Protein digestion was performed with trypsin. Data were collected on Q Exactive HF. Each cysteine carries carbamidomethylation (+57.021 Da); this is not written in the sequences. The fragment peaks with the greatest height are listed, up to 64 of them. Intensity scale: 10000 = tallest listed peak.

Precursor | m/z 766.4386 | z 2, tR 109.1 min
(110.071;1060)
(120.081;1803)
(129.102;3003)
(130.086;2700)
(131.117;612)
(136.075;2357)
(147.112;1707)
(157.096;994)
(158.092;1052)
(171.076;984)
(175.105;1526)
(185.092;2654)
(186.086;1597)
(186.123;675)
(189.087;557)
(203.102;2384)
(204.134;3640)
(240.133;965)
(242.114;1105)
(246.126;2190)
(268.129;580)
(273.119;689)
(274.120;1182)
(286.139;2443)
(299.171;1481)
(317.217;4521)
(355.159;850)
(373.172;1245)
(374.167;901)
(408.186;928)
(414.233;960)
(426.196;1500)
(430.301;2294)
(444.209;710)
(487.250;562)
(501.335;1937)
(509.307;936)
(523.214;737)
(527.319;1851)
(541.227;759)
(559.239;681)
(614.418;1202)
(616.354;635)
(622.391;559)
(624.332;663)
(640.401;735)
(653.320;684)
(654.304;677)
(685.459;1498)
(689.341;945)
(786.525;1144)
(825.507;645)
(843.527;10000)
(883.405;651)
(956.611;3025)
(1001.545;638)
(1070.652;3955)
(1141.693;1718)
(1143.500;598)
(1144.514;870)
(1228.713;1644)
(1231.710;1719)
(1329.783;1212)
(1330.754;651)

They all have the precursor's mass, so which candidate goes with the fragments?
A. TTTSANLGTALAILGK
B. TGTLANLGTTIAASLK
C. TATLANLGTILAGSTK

TTTSANLGTALAILGK, candidate A. Compare the matched b and y ions: 14 for A, 1 for B and 1 for C.

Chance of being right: 99%
Ions assigned:
y(1) +K 147.11
y(2) +G 204.13
y(3) +L 317.22
y(4) +I 430.30
y(5) +A 501.34
y(6) +L 614.42
y(7) +A 685.46
y(9) +GT 843.53
y(10) +L 956.61
y(11) +N 1070.65
y(12) +A 1141.69
y(13) +S 1228.71
b(2) +TT 203.10
b(7) 689.34
y(1)-H2O 129.10
y(1)-NH3 130.09
y(2)-H2O 186.12
y(11)-NH3++ 527.32
b(2)-H2O 185.09
b(3)-H2O 286.14
b(4)-H2O 373.17
b(5)-H2O 444.21
b(6)-NH3 559.24
a(2) 175.11
int(AN-CO) 158.09
int(TS-H2O) 171.08
int(AN) 186.09
int(TS) 189.09
int(SAN) 273.12
int(ANL) 299.17
int(TSAN) 374.17